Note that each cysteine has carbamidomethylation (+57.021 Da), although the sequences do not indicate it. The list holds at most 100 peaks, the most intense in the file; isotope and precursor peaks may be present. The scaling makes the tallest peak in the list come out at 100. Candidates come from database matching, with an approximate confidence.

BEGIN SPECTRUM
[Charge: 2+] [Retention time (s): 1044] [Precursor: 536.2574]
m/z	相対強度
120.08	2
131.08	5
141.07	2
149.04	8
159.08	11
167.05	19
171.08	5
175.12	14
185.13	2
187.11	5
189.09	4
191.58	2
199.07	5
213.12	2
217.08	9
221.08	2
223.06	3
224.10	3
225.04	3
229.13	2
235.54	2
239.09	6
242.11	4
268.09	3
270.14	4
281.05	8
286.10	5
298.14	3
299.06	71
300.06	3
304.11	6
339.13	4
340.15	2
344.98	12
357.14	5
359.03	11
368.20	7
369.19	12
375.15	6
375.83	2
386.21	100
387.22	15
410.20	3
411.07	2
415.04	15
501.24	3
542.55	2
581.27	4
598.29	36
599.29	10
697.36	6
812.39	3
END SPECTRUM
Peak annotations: 175.12 -> y1+ +R, 386.21 -> y3+ +PN, 501.24 -> y4+ +D, 598.29 -> y5+ +P, 697.36 -> y6+ +V, 812.39 -> y7+ +D, 159.08 -> b2+ +AS, 375.15 -> b4+ +TD, 368.20 -> y3-H2O+, 369.19 -> y3-NH3+, 581.27 -> y5-NH3+, 141.07 -> b2-H2O+, 242.11 -> b3-H2O+, 357.14 -> b4-H2O+, 131.08 -> a2+, 171.08 -> internal ST-H2O, 189.09 -> internal ST, 199.07 -> internal TD-H2O, 217.08 -> internal TD, 286.10 -> internal STD-H2O, 304.11 -> internal STD, 387.22 -> y3+ isotope, 599.29 -> y5+ isotope
Peptide: ASTDVPDPNR (99%)
Cleavages seen: 7 of 9; Protein match: X8 domain-containing protein (PROFUN_10781, A0A2P6NCY2); Position in protein: 280-289; Observed mass: 1070.500 Da; Peptide ends: one end was not made by the enzyme

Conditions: The peptides come from proteins digested with trypsin. Measurements were performed with Q Exactive HF as the instrument.